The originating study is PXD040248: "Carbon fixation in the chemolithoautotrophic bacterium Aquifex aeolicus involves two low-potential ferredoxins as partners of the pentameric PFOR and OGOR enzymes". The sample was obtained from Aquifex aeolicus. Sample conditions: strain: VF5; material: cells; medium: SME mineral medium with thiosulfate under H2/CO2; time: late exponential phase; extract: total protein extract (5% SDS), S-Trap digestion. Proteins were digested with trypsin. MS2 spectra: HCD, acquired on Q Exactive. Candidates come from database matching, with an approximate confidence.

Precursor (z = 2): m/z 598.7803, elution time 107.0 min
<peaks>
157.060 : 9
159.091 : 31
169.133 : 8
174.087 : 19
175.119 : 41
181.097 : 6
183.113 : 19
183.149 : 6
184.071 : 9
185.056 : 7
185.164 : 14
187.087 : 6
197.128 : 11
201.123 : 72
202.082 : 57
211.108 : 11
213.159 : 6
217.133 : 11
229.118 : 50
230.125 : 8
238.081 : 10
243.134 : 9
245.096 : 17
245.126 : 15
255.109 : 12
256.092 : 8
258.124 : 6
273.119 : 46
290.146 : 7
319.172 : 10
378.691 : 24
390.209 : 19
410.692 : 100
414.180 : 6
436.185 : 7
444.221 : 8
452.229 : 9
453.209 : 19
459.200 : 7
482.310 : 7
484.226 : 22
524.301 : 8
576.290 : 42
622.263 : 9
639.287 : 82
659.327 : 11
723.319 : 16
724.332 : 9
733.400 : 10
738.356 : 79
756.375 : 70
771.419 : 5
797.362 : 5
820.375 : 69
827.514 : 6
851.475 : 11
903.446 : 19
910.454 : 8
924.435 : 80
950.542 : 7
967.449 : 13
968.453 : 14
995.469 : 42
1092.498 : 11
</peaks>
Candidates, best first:
1. NSAWVWYDR (prob. 99%)
Modifications: none | Precursor error: +4.2 ppm | Bond coverage: 7 of 8 | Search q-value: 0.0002 | From protein: Ferredoxin oxidoreductase 2 subunit ForD (forD2, O67232) | Protein positions: 37-45 | Observed mass: 1195.546 Da | Termini: one end was not made by the enzyme | Order taken from the database: N1-S2
Assigned peaks: imm(W) (159.091), a2 (174.087), y1 (175.119), b2-H2O (184.071), b2-NH3 (185.056), b2 (202.082), a3 (245.126), b3-H2O (255.109), b3-NH3 (256.092), int(AW) (258.124), b3 (273.119), y2 (290.146), y3-NH3 (436.185), int(SAWV) (444.221), y3 (453.209), b4 (459.200), y4-NH3 (622.263), y4 (639.287), y5 (738.356), y6 (924.435), y7 (995.469)